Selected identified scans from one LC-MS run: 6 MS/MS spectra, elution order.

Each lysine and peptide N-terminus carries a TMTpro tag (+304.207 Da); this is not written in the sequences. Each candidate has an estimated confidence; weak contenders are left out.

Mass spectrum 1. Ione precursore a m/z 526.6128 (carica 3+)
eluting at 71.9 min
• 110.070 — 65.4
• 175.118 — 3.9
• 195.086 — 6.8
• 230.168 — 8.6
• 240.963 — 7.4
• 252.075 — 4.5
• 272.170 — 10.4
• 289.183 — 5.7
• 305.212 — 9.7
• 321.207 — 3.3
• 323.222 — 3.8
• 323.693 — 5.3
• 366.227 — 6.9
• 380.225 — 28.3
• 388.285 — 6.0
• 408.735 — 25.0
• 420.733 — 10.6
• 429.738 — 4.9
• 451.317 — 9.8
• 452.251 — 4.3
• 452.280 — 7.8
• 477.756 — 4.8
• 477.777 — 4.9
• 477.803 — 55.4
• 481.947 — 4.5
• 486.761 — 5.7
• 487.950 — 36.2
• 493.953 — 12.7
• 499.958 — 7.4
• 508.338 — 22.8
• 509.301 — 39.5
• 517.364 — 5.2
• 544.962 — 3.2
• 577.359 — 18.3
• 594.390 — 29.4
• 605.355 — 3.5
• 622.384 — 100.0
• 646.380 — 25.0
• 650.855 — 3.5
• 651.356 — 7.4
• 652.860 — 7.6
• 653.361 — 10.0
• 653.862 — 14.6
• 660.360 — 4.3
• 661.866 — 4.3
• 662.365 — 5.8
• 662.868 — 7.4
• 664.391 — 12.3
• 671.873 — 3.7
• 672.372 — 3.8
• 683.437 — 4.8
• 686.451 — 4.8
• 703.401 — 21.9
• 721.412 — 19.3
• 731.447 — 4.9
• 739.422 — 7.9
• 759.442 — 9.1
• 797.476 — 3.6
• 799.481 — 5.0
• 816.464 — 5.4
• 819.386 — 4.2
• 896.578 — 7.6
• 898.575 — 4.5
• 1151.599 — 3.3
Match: FGLHGSS(+79.97)GK 99%
Calculated monoisotopic mass: 1576.8260 Da
Explained peaks: 451.317 y1 | 508.338 y2 | 819.386 y5 | 452.280 b1 | 509.301 b2 | 622.384 b3 | 759.442 b4 | 380.225 b4++ | 816.464 b5 | 408.735 b5++ | 452.251 b6++ | 577.359 y3-H3PO4 | 289.183 y3-H3PO4++ | 664.391 y4-H3PO4 | 721.412 y5-H3PO4 | 429.738 y6-H3PO4++ | 486.761 b7-H3PO4++ | 594.390 a3 | 731.447 a4 | 493.953 parent-H3PO4+++ | 195.086 internal HG | 110.070 imm. H | 305.212 cleaved tag

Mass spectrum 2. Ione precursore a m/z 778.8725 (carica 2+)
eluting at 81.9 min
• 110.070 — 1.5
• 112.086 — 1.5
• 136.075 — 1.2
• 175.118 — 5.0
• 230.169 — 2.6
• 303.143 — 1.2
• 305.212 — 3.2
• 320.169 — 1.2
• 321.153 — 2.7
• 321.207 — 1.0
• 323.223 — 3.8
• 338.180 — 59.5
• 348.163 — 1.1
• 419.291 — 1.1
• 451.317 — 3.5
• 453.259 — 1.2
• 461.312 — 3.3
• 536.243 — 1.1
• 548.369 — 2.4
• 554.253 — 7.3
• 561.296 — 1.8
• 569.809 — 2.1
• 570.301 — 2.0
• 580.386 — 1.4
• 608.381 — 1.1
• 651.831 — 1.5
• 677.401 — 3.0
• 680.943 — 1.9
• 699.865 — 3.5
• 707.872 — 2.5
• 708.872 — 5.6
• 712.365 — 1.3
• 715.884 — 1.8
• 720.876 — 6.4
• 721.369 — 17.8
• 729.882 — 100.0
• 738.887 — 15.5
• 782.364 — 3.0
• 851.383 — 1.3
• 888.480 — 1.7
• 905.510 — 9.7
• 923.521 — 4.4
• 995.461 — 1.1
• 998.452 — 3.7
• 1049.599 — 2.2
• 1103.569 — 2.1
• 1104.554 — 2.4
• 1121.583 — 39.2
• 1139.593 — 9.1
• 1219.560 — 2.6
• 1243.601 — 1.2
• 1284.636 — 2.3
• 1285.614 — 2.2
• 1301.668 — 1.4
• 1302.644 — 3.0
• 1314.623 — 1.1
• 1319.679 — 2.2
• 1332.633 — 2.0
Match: RFS(+79.97)LDTDYR 98%
Calculated monoisotopic mass: 1555.7357 Da
Explained peaks: 175.118 y1 | 338.180 y2 | 554.253 y4 | 782.364 y6 | 461.312 b1 | 608.381 b2 | 1219.560 b7 | 320.169 y2-H2O | 321.153 y2-NH3 | 536.243 y4-H2O | 851.383 y7-H3PO4 | 998.452 y8-H3PO4 | 677.401 b3-H3PO4 | 905.510 b5-H3PO4 | 453.259 b5-H3PO4++ | 1121.583 b7-H3PO4 | 561.296 b7-H3PO4++ | 1284.636 b8-H3PO4 | 580.386 a2 | 729.882 parent-H3PO4++ | 112.086 imm. R-NH3 | 136.075 imm. Y | 305.212 cleaved tag

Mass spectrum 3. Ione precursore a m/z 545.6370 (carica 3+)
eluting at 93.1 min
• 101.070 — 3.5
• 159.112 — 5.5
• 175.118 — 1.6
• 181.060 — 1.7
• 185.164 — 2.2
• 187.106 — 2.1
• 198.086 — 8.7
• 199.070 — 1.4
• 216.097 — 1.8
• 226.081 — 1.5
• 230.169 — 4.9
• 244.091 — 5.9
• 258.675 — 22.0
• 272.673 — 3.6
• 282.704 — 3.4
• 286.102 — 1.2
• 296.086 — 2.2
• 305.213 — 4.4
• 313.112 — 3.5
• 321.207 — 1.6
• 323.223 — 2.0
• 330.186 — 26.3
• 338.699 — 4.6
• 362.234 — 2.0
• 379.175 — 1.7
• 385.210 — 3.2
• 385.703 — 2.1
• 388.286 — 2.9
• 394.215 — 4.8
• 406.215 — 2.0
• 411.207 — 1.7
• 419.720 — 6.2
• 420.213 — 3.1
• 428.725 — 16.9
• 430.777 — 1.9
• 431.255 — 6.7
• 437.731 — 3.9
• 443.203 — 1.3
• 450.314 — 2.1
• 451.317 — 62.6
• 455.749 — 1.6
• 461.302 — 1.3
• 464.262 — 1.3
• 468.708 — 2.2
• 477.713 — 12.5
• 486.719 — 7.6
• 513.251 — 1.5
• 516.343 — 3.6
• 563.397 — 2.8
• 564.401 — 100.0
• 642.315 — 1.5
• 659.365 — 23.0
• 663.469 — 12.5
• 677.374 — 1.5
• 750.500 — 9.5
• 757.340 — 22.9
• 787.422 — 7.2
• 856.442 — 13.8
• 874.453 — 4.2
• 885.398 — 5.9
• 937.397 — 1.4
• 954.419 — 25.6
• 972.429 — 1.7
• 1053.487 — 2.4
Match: GS(+79.97)IDQSVLK 99%
Calculated monoisotopic mass: 1633.8937 Da
Explained peaks: 451.317 y1 | 564.401 y2 | 282.704 y2++ | 663.469 y3 | 750.500 y4 | 362.234 b1 | 642.315 b3 | 757.340 b4 | 885.398 b5 | 972.429 b6 | 430.777 y5-H2O++ | 431.255 b2-H3PO4 | 659.365 b4-H3PO4 | 787.422 b5-H3PO4 | 874.453 b6-H3PO4 | 954.419 b6-H2O | 1053.487 b7-H2O | 159.112 internal SV-CO | 187.106 internal SV | 198.086 internal QS-H2O | 216.097 internal QS | 244.091 internal DQ | 101.070 imm. Q | 305.213 cleaved tag

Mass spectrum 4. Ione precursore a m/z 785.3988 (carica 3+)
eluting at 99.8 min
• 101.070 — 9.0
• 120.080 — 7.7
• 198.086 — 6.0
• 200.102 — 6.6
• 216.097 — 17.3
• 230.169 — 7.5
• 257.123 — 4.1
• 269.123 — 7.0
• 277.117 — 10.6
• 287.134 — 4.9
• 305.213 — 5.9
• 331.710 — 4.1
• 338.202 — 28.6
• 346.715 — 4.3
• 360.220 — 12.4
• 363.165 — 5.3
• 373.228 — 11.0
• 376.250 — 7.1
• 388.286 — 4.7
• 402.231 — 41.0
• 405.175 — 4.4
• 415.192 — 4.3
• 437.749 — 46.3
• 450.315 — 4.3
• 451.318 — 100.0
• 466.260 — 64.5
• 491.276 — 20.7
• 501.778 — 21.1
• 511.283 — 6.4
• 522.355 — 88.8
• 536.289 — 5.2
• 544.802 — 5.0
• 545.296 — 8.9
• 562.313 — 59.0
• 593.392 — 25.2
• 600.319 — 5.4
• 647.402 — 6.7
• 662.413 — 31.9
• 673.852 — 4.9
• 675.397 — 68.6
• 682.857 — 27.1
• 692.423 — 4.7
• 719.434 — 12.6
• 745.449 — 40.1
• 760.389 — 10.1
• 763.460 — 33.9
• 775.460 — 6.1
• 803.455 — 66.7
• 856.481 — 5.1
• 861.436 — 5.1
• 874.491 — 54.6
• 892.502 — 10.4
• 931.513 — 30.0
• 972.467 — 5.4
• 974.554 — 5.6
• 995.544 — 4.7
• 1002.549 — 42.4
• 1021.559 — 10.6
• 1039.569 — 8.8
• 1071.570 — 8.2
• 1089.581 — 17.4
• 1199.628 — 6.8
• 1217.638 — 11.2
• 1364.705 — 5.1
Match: ADALQAGASQFETS(+79.97)AAK 99%
Calculated monoisotopic mass: 2353.1812 Da
Explained peaks: 451.318 y1 | 522.355 y2 | 593.392 y3 | 760.389 y4 | 861.436 y5 | 376.250 b1 | 491.276 b2 | 562.313 b3 | 675.397 b4 | 803.455 b5 | 874.491 b6 | 931.513 b7 | 1002.549 b8 | 1089.581 b9 | 1217.638 b10 | 1364.705 b11 | 662.413 y4-H3PO4 | 331.710 y4-H3PO4++ | 763.460 y5-H3PO4 | 892.502 y6-H3PO4 | 972.467 y6-H2O | 1039.569 y7-H3PO4 | 856.481 b6-H2O | 1071.570 b9-H2O | 1199.628 b10-H2O | 647.402 a4 | 775.460 a5 | 974.554 a8 | 198.086 internal SQ-H2O | 200.102 internal QA | 216.097 internal SQ | 257.123 internal QAG | 269.123 internal ASQ-H2O | 277.117 internal FE | 287.134 internal ASQ | 363.165 internal SQF | 405.175 internal QFE | 101.070 imm. Q | 120.080 imm. F | 305.213 cleaved tag

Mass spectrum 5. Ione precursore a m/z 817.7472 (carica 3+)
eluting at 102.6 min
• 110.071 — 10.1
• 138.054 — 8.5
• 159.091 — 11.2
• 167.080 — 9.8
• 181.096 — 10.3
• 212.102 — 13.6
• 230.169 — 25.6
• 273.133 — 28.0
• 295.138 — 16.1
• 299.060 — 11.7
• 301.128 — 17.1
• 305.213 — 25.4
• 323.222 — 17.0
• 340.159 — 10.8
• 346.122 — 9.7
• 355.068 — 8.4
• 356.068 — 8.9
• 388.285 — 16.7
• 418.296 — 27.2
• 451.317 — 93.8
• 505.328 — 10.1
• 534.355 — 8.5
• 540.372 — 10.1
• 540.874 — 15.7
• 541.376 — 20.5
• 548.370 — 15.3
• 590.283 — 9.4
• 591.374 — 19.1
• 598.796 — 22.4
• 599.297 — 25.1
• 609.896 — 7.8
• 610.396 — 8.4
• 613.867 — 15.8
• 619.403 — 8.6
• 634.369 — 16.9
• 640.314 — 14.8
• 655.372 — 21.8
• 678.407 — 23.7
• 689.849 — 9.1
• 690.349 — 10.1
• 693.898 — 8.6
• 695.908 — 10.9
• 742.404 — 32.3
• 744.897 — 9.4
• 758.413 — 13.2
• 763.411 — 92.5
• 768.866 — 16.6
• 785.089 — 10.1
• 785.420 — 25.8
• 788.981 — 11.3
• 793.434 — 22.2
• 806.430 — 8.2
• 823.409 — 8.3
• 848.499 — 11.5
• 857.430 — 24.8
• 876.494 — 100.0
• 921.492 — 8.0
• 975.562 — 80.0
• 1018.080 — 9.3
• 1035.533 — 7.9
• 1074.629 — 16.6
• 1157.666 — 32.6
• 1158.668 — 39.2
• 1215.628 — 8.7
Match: LSEEIVVT(+79.97)PNQDSGM(+15.99)K 99%
Calculated monoisotopic mass: 2450.2261 Da
Explained peaks: 451.317 y1 | 655.372 y3 | 742.404 y4 | 857.430 y5 | 598.796 y8++ | 418.296 b1 | 505.328 b2 | 634.369 b3 | 763.411 b4 | 876.494 b5 | 975.562 b6 | 1074.629 b7 | 534.355 y2-CH4SO | 591.374 y3-CH4SO | 678.407 y4-CH4SO | 793.434 y5-CH4SO | 921.492 y6-CH4SO | 1035.533 y7-CH4SO | 590.283 y8-NH3++ | 640.314 y9-H3PO4++ | 689.849 y10-H3PO4++ | 1157.666 b8-H3PO4 | 848.499 a5 | 785.089 parent-H3PO4+++ | 212.102 internal PN | 340.159 internal PNQ | 346.122 internal SEE | 305.213 cleaved tag | 599.297 y8++ iso1 | 690.349 y10-H3PO4++ iso1 | 785.420 parent-H3PO4+++ iso1 | 1158.668 b8-H3PO4 iso1

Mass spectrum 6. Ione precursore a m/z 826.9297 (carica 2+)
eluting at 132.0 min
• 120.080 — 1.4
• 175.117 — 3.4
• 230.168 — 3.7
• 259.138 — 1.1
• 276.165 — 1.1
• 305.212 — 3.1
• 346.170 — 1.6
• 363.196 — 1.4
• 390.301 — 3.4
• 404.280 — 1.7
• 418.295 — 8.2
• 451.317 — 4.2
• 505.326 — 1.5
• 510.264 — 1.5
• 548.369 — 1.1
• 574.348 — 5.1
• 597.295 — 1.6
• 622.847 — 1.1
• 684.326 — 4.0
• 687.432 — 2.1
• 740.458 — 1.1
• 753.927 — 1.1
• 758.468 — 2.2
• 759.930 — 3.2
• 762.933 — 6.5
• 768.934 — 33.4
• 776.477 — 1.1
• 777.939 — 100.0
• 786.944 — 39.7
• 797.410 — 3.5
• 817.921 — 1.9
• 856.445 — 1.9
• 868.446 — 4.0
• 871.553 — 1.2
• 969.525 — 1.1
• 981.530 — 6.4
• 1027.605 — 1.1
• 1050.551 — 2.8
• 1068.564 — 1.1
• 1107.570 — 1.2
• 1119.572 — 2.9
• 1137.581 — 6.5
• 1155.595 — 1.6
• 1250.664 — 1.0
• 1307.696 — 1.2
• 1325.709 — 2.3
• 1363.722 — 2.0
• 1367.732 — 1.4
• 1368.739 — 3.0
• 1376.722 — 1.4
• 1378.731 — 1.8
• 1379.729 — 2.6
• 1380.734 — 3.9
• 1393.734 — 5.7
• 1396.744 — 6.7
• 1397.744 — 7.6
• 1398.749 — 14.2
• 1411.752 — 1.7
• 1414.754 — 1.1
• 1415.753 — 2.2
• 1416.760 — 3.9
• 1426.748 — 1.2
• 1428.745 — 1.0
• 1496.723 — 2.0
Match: LSS(+79.97)LALSSFSTR 90% / LS(+79.97)SLALSSFSTR 5%
Calculated monoisotopic mass: 1651.8507 Da
Explained peaks (top candidate): 175.117 y1 | 276.165 y2 | 363.196 y3 | 510.264 y4 | 597.295 y5 | 684.326 y6 | 797.410 y7 | 868.446 y8 | 981.530 y9 | 418.295 b1 | 505.326 b2 | 856.445 b5 | 969.525 b6 | 259.138 y2-NH3 | 346.170 y3-NH3 | 1050.551 y10-H3PO4 | 1137.581 y11-H3PO4 | 574.348 b3-H3PO4 | 687.432 b4-H3PO4 | 758.468 b5-H3PO4 | 871.553 b6-H3PO4 | 390.301 a1 | 777.939 parent-H3PO4++ | 817.921 parent-H2O++ | 120.080 imm. F | 305.212 cleaved tag

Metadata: Recorded for this sample: fraction: 7. The enzyme used for digestion was trypsin. MS2 fragmentation method: HCD.